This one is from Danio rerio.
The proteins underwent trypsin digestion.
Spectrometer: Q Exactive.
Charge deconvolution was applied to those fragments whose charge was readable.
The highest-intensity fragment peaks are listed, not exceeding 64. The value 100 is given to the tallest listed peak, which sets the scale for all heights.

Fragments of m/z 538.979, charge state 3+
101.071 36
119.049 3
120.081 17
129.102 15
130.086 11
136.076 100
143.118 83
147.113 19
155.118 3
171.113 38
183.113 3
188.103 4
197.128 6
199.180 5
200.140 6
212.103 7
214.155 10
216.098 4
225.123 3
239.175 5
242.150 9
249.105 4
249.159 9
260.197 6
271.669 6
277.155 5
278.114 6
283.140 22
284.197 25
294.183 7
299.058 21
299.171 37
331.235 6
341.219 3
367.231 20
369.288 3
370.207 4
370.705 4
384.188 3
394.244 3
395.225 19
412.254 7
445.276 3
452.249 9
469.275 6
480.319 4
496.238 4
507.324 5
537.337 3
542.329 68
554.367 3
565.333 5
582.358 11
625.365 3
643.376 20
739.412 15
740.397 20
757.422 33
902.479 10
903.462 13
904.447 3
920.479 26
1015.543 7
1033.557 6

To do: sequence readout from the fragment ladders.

Given a precursor m/z of 538.979 and a charge of 3+, the neutral mass equals 1613.915 Da.

y series, C-terminal residue first, counted from water plus a proton (19.018):
y1 147.113: +128.095 = K
y2 260.197: +113.084 = L/I
y3 331.235: +71.038 = A
y4 445.276: +114.041 = N
y5 542.329: +97.053 = P
y6 643.376: +101.047 = T
y7 757.422: +114.046 = N
y8 920.479: +163.057 = Y
y9 1033.557: +113.078 = L/I
Intact peptide (MH+) less the final y ion: 581.37 = a stretch that the mass alone does not identify

b series, N-terminal end first, starting from the mass of a proton (1.007):
b2 171.113: +170.106 = a mass that would fit A + V, or G + L/I
b3 299.171: +128.058 = Q
b4 412.254: +113.083 = L/I
b5 469.275: +57.021 = G
b6 582.358: +113.083 = L/I

Putting the steps together: [gap 170.106]QLGLLYNTPNALK. This is not a full sequence. Each L may be isoleucine.

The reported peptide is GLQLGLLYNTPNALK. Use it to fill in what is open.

GL weighs 170.106, for the gap of 170.106.
The whole peptide comes to 1613.914 Da, against 1613.915 measured.

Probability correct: 99%
Peaks accounted for: 147.11 y(1)+, 260.20 y(2)+, 331.24 y(3)+, 445.28 y(4)+, 542.33 y(5)+, 271.67 y(5)++, 643.38 y(6)+, 757.42 y(7)+, 920.48 y(8)+, 1033.56 y(9)+, 171.11 b(2)+, 299.17 b(3)+, 412.25 b(4)+, 469.28 b(5)+, 582.36 b(6)+, 129.10 y(1)-H2O+, 130.09 y(1)-NH3+, 625.37 y(6)-H2O+, 739.41 y(7)-H2O+, 740.40 y(7)-NH3+, 370.21 y(7)-H2O++, 370.71 y(7)-NH3++, 902.48 y(8)-H2O+, 903.46 y(8)-NH3+, 394.24 b(4)-H2O+, 395.23 b(4)-NH3+, 452.25 b(5)-NH3+, 565.33 b(6)-NH3+, 143.12 a(2)+, 554.37 a(6)+, 188.10 int(NT-CO), 212.10 int(PN), 214.16 int(LQ-CO), 216.10 int(NT), 242.15 int(LQ), 249.16 int(LY-CO), 277.16 int(LY), 278.11 int(YN), 283.14 int(PNA), 284.20 int(LGL), 384.19 int(TPNA), 101.07 Imm-Q, 136.08 Imm-Y